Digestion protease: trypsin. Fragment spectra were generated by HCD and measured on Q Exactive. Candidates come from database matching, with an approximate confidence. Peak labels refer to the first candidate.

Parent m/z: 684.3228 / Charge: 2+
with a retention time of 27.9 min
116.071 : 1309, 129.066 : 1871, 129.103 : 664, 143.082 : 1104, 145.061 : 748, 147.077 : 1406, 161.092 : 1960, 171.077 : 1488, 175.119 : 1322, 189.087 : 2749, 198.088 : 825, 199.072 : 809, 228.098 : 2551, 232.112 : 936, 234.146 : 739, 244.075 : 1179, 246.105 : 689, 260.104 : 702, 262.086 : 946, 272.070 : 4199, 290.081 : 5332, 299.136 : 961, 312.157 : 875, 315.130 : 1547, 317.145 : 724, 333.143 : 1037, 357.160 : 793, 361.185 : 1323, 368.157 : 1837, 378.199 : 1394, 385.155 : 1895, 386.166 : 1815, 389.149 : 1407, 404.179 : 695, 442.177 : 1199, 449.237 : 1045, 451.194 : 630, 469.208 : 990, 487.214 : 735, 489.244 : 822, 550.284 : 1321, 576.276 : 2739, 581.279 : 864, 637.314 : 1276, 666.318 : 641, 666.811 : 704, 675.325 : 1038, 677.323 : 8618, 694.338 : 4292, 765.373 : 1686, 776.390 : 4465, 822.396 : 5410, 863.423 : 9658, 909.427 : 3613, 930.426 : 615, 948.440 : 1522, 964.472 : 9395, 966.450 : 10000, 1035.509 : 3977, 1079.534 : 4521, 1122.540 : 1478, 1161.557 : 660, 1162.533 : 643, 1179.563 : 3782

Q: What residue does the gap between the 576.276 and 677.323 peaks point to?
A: Observed 101.047, residue mass 101.048, matched to threonine (T).

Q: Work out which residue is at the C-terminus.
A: Arginine, i.e. R.

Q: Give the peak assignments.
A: internal-GS at 145.061; a(2) at 161.092; b(2)-18 at 171.077; y(1) at 175.119; b(2) at 189.087; b(3)-18 at 228.098; internal-TSQ-18 at 299.136; b(4)-18 at 315.130; internal-TSQ at 317.145; b(4) at 333.143; y(3) at 361.185; b(5)-18 at 386.166; b(5) at 404.179; b(6)-18 at 487.214; y(4) at 489.244; y(5) at 576.276; y(12)-18^2 at 581.279; precursor-18^2 at 675.325; y(6) at 677.323; y(7) at 776.390; y(8) at 863.423; y(9) at 964.472; y(10) at 1035.509; y(11) at 1122.540; y(12)-18 at 1161.557; y(12)-17 at 1162.533; y(12) at 1179.563

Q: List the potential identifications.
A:
- STGSATSVTSQGER, very strong, 99%

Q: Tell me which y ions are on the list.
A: y1, y3, y4, y5, y6, y7, y8, y9, y10, y11 and y12.